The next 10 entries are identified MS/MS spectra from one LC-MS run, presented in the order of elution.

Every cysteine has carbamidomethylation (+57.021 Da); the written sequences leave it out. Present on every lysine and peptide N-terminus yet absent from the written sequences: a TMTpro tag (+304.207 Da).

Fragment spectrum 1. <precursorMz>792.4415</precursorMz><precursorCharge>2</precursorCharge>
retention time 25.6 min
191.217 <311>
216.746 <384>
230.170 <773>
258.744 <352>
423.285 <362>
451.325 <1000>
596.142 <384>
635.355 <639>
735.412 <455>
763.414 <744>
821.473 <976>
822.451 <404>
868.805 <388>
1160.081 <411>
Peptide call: GLCQPASDK - 0.90
Theoretical neutral mass: 1582.8634 Da; Share of listed intensity explained: 50%; Bond coverage: 3 of 8; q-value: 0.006; Organism: Mus musculus; Precursor neutral mass: 1582.868 Da
Peak annotations:
| m/z | ion |
|---|---|
| 451.33 | y1 |
| 635.36 | b3 |
| 735.41 | a4 |
| 763.41 | b4 |
| 821.47 | y5 |

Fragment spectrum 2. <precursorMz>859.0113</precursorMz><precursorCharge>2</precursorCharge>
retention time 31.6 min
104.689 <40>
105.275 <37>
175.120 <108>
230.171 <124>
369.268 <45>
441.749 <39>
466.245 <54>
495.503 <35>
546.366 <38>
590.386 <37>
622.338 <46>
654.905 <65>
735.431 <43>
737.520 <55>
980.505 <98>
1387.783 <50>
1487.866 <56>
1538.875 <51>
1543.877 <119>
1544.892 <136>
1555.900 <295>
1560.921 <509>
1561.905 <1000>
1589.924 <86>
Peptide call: KMNLGVGAYR - 0.90
Theoretical neutral mass: 1716.0002 Da; Share of listed intensity explained: 13%; Bond coverage: 5 of 9; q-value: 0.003; Organism: Mus musculus; Precursor neutral mass: 1716.008 Da
Peak annotations:
| m/z | ion |
|---|---|
| 175.12 | y1 |
| 466.25 | y4 |
| 622.34 | y6 |
| 654.91 | b7++ |
| 737.52 | b1 |
| 980.51 | y9 |

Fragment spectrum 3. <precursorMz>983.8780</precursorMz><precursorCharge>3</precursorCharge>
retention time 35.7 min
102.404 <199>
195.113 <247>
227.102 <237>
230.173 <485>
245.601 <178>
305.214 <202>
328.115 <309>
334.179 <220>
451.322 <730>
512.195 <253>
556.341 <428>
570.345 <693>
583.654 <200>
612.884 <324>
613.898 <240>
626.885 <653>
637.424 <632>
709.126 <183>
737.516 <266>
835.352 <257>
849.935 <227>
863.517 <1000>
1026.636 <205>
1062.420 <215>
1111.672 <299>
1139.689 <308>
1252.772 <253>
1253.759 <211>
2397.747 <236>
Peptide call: KLECLPPEPSPDDPESVK - 0.90
Theoretical neutral mass: 2948.5987 Da; Share of listed intensity explained: 56%; Bond coverage: 6 of 17; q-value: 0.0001; Organism: Mus musculus; Precursor neutral mass: 2948.612 Da
Peak annotations:
| m/z | ion |
|---|---|
| 195.11 | internal PP |
| 227.10 | internal PE |
| 305.21 | tag ion |
| 328.12 | internal PDD |
| 451.32 | y1 |
| 570.35 | b4++ |
| 626.89 | b5++ |
| 637.42 | y3 |
| 737.52 | b1 |
| 863.52 | y5 |
| 1139.69 | b4 |
| 1252.77 | b5 |

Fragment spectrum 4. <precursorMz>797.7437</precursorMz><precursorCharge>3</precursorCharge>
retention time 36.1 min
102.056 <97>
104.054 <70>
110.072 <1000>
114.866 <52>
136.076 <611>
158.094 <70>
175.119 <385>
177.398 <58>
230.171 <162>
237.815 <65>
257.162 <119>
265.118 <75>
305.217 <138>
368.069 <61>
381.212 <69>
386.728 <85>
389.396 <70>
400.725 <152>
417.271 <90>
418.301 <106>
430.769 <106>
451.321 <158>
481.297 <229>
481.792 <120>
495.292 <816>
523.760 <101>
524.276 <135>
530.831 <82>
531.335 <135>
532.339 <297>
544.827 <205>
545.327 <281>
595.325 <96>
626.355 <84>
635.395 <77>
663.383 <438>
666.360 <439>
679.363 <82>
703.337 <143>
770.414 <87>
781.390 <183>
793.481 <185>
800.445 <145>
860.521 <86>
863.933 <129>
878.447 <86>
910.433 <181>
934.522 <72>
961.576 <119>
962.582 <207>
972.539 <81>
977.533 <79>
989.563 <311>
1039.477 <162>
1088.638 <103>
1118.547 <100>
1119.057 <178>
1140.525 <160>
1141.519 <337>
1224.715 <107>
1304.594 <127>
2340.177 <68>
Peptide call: RGAISAEVYTEEDAASYVR - 0.99
Theoretical neutral mass: 2390.2039 Da; Share of listed intensity explained: 43%; Bond coverage: 11 of 18; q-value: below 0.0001; Organism: Mus musculus; Precursor neutral mass: 2390.209 Da
Peak annotations:
| m/z | ion |
|---|---|
| 102.06 | imm. E |
| 136.08 | imm. Y |
| 158.09 | y1-NH3 |
| 175.12 | y1 |
| 257.16 | y2-NH3 |
| 305.22 | tag ion |
| 430.77 | b6++ |
| 495.29 | b7++ |
| 524.28 | y4 |
| 544.83 | b8++ |
| 595.33 | y5 |
| 626.36 | b9++ |
| 666.36 | y6 |
| 781.39 | y7 |
| 860.52 | b6 |
| 910.43 | y8 |
| 961.58 | a7 |
| 972.54 | b7-NH3 |
| 989.56 | b7 |
| 1039.48 | y9 |
| 1088.64 | b8 |
| 1140.53 | y10 |

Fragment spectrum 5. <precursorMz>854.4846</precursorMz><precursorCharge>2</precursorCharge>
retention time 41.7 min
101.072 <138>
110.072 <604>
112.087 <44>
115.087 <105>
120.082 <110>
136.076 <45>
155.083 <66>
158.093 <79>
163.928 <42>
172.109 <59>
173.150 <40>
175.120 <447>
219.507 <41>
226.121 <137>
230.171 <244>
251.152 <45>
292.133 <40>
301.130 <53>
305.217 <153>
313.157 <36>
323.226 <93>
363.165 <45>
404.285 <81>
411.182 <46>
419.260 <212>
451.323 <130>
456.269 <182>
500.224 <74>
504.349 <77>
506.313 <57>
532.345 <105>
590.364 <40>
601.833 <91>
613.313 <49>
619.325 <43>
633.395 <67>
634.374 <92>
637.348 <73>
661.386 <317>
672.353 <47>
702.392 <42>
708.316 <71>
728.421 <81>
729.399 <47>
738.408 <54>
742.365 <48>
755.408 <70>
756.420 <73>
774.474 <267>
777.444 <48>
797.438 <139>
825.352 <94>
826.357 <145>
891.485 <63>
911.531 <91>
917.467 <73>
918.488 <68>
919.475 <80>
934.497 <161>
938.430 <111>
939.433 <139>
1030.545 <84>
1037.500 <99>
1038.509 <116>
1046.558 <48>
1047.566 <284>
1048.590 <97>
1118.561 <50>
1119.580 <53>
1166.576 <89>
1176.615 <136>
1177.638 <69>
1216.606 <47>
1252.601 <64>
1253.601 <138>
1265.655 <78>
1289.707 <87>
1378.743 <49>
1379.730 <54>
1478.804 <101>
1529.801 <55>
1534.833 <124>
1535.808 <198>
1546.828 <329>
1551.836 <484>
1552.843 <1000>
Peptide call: NLELHYQAFLR - 0.99
Theoretical neutral mass: 1706.9429 Da; Share of listed intensity explained: 42%; Bond coverage: 9 of 10; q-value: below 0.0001; Organism: Mus musculus; Precursor neutral mass: 1706.955 Da
Peak annotations:
| m/z | ion |
|---|---|
| 101.07 | imm. Q |
| 110.07 | imm. H |
| 112.09 | imm. R-NH3 |
| 120.08 | imm. F |
| 136.08 | imm. Y |
| 158.09 | y1-NH3 |
| 175.12 | y1 |
| 305.22 | tag ion |
| 363.17 | internal YQA |
| 419.26 | b1 |
| 456.27 | b5++ |
| 500.22 | internal HYQA |
| 504.35 | a2 |
| 506.31 | y4 |
| 532.35 | b2 |
| 601.83 | b7++ |
| 633.40 | a3 |
| 634.37 | y5 |
| 637.35 | b8++ |
| 661.39 | b3 |
| 774.47 | b4 |
| 797.44 | y6 |
| 911.53 | b5 |
| 917.47 | y7-NH3 |
| 934.50 | y7 |
| 1030.55 | y8-NH3 |
| 1047.57 | y8 |
| 1176.62 | y9 |
| 1289.71 | y10 |

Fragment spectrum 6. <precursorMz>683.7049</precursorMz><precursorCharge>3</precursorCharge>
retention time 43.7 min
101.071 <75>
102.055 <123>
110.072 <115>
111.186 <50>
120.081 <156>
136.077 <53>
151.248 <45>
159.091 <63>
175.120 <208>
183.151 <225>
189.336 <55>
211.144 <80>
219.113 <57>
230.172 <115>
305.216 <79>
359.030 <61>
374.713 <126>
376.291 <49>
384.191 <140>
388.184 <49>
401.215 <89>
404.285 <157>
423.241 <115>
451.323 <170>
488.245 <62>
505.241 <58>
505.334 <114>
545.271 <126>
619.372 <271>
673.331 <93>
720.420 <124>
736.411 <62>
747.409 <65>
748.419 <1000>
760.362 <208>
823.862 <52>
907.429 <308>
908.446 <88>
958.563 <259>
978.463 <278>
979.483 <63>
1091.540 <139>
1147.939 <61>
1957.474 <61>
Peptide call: VTNEPILAFSQGSPER - 0.99
Theoretical neutral mass: 2048.0863 Da; Share of listed intensity explained: 74%; Bond coverage: 13 of 15; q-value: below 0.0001; Organism: Mus musculus; Precursor neutral mass: 2048.093 Da
Peak annotations:
| m/z | ion |
|---|---|
| 101.07 | imm. Q |
| 102.06 | imm. E |
| 120.08 | imm. F |
| 175.12 | y1 |
| 183.15 | internal PI-CO |
| 211.14 | internal PI |
| 219.11 | internal AF |
| 305.22 | tag ion |
| 376.29 | a1 |
| 384.19 | y3-NH3 |
| 401.22 | y3 |
| 404.29 | b1 |
| 488.25 | y4 |
| 505.33 | b2 |
| 545.27 | y5 |
| 619.37 | b3 |
| 673.33 | y6 |
| 720.42 | a4 |
| 748.42 | b4 |
| 760.36 | y7 |
| 907.43 | y8 |
| 958.56 | b6 |
| 978.46 | y9 |
| 1091.54 | y10 |

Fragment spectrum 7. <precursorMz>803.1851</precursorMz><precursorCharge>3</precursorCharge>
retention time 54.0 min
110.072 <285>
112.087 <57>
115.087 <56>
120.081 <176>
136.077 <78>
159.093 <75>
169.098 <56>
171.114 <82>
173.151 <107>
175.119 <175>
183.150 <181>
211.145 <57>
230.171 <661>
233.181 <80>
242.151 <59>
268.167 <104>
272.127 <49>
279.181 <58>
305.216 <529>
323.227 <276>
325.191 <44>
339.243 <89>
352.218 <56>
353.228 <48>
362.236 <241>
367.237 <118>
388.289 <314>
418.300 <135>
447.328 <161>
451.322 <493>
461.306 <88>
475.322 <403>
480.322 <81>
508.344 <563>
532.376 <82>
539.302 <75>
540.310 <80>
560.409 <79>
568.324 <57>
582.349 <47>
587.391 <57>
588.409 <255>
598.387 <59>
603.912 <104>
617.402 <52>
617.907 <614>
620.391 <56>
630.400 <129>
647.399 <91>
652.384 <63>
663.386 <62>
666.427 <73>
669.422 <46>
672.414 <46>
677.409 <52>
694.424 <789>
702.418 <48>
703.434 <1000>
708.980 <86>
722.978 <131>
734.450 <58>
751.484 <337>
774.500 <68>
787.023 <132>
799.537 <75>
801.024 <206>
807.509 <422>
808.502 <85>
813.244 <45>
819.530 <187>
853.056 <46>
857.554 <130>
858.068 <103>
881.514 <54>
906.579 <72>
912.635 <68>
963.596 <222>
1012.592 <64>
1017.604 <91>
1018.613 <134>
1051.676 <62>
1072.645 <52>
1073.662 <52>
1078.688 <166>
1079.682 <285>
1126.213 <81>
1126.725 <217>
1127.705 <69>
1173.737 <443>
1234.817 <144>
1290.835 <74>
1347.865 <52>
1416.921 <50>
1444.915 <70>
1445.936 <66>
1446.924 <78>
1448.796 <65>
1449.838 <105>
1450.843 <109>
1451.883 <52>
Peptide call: GLIDVKPLGVIWGK - 0.99
Theoretical neutral mass: 2406.5184 Da; Share of listed intensity explained: 54%; Bond coverage: 12 of 13; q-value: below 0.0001; Organism: Mus musculus; Precursor neutral mass: 2406.533 Da
Peak annotations:
| m/z | ion |
|---|---|
| 159.09 | imm. W |
| 171.11 | internal LG |
| 183.15 | internal PL-CO |
| 211.15 | internal PL |
| 268.17 | internal PLG |
| 305.22 | tag ion |
| 362.24 | b1 |
| 367.24 | internal PLGV |
| 447.33 | a2 |
| 451.32 | y1 |
| 475.32 | b2 |
| 480.32 | internal PLGVI |
| 508.34 | y2 |
| 532.38 | internal VK |
| 560.41 | a3 |
| 588.41 | b3 |
| 617.91 | b6++ |
| 666.43 | b7++ |
| 694.42 | y3 |
| 703.43 | b4 |
| 722.98 | b8++ |
| 751.48 | b9++ |
| 801.02 | b10++ |
| 807.51 | y4 |
| 853.06 | y10++ |
| 857.55 | b11++ |
| 906.58 | y5 |
| 963.60 | y6 |
| 1173.74 | y8 |
| 1234.82 | b6 |

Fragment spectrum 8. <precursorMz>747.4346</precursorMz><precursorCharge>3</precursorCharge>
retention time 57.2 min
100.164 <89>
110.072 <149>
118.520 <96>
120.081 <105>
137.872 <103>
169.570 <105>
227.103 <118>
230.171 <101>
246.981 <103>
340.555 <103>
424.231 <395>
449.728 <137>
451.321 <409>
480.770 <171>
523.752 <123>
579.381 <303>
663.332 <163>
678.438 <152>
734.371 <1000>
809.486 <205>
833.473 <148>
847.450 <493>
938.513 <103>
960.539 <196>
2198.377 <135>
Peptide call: ERQELSLTEASLQK - 0.90; else DDGAAILVAVSNMVQK as its M+1 isotope - 0.05
More than one peptide fits the precursor and some of the fragments.
Theoretical neutral mass: 2239.2669 Da; Share of listed intensity explained: 38%; Bond coverage: 4 of 13; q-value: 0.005; Organism: Mus musculus; Precursor neutral mass: 2239.282 Da
Peak annotations, taking the likeliest candidate:
| m/z | ion |
|---|---|
| 424.23 | b4++ |
| 451.32 | y1 |
| 480.77 | b5++ |
| 579.38 | y2 |
| 847.45 | b4 |
| 960.54 | b5 |

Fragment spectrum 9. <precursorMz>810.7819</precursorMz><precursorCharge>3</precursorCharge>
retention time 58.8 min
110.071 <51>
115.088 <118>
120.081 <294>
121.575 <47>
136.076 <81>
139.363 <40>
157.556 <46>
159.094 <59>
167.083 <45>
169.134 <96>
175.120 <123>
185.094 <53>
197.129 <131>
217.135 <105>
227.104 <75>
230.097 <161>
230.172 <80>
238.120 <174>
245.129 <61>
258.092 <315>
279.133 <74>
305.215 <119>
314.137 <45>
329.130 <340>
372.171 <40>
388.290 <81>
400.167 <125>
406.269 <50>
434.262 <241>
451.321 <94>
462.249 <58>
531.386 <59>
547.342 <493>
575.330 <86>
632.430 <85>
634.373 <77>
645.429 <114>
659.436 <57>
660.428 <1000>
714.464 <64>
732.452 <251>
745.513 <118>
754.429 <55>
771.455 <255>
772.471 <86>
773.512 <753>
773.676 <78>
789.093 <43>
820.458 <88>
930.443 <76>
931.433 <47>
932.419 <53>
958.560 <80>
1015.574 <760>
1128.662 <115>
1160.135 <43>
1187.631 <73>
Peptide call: ELLIPCAAAGDPFPVITWR - 0.99
Theoretical neutral mass: 2429.3102 Da; Share of listed intensity explained: 71%; Bond coverage: 10 of 18; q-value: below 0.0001; Organism: Mus musculus; Precursor neutral mass: 2429.324 Da
Peak annotations:
| m/z | ion |
|---|---|
| 120.08 | imm. F |
| 159.09 | imm. W |
| 169.13 | internal PV-CO |
| 175.12 | y1 |
| 197.13 | internal PV |
| 217.14 | internal PF-CO |
| 230.10 | internal PC-CO |
| 245.13 | internal PF |
| 258.09 | internal PC |
| 305.22 | tag ion |
| 329.13 | internal PCA |
| 400.17 | internal PCAA |
| 406.27 | a1 |
| 434.26 | b1 |
| 462.25 | y3 |
| 547.34 | b2 |
| 575.33 | y4 |
| 632.43 | a3 |
| 660.43 | b3 |
| 745.51 | a4 |
| 754.43 | y6-NH3 |
| 771.46 | y6 |
| 773.51 | b4 |
| 1015.57 | y8 |
| 1187.63 | y10 |

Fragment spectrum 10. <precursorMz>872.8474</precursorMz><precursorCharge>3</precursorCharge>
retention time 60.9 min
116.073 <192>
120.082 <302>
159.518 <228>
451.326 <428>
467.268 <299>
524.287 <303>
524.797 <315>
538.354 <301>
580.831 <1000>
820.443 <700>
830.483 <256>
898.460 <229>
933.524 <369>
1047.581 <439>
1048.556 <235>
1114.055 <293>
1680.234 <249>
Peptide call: LDTEGINLLSSLLLYESK - 0.90
Theoretical neutral mass: 2615.4919 Da; Share of listed intensity explained: 36%; Bond coverage: 5 of 17; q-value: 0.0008; Organism: Mus musculus; Precursor neutral mass: 2615.520 Da
Peak annotations:
| m/z | ion |
|---|---|
| 451.33 | y1 |
| 538.35 | y2 |
| 820.44 | b5 |
| 933.52 | b6 |
| 1047.58 | b7 |

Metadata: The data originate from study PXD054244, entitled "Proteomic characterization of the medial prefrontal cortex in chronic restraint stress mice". This sample is of Mus musculus origin. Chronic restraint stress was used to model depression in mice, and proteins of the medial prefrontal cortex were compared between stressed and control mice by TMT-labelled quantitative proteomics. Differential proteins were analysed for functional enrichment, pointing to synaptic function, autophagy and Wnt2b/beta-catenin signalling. Recorded for this sample: material: medial prefrontal cortex. The enzyme used for digestion was trypsin. Instrument: Orbitrap Fusion Lumos.